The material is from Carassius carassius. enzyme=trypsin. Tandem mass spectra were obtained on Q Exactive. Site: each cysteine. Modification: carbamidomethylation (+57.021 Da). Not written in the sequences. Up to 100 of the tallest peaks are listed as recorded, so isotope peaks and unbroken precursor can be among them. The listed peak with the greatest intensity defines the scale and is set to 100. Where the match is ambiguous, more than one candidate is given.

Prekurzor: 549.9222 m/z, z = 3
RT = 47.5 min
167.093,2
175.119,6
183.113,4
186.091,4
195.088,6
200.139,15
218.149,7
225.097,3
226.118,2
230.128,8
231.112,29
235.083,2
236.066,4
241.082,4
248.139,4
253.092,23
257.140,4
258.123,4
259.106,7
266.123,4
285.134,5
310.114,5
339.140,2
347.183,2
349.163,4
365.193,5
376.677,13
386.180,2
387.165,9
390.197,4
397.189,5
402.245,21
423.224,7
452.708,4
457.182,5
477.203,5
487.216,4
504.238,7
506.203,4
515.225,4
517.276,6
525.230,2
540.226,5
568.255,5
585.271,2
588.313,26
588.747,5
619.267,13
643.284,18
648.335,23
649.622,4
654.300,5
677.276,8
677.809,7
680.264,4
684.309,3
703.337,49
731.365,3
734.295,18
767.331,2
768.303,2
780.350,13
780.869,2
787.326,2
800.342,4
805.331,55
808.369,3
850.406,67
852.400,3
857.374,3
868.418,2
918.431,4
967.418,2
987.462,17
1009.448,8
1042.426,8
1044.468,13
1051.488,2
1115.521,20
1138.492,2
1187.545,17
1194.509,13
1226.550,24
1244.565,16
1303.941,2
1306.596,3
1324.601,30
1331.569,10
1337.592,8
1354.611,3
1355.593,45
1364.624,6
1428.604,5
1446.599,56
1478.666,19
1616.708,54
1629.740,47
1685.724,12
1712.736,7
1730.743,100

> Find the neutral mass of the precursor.
1646.745 Da, calculated as (m/z − 1.00728) × 3.

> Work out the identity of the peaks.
[(175.119, "y1"), (402.245, "y3"), (517.276, "y4"), (588.313, "y5"), (703.337, "y6"), (850.406, "y7"), (987.462, "y8"), (1115.521, "y10"), (1244.565, "y11"), (1226.550, "y11-H2O"), (1354.611, "y12-H2O"), (1355.593, "y12-NH3"), (677.809, "y12-H2O++"), (258.123, "b2-H2O"), (259.106, "b2-NH3"), (386.180, "b3-H2O"), (387.165, "b3-NH3"), (515.225, "b4-H2O"), (643.284, "b6-H2O"), (780.350, "b7-H2O"), (1042.426, "b9-H2O"), (248.139, "a2"), (266.123, "int AGH"), (457.182, "int GHFD")]

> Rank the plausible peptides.
  QFQEAGHFDADNIR (99%)

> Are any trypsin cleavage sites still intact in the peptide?
No missed sites.

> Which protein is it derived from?
Spectrin alpha chain, non-erythrocytic 1 isoform X1 (sptan1, A0A6P6IX35, Carassius auratus), residues 743 to 756 (other genes whose proteins hold it: 1).

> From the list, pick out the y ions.
y1, y3, y4, y5, y6, y7, y8, y10 and y11.